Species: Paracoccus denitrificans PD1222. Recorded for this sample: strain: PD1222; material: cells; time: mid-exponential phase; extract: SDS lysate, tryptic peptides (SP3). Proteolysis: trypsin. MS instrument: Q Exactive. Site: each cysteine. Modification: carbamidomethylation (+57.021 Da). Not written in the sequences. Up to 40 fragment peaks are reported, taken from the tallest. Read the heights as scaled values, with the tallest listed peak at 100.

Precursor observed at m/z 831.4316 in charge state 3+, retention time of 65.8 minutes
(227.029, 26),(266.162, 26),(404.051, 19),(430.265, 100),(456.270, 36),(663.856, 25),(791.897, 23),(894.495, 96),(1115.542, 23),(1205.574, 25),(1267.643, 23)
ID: IWRPLNNPPHTMANTFTAPSVK
Conf.: 0.60
Not ruled out: none found
Measured neutral mass: 2491.273 Da
Annotation: 430.265 y4, 456.270 b3, 663.856 b11^2+, 894.495 b7, 1115.542 b20-NH3^2+, 1267.643 y12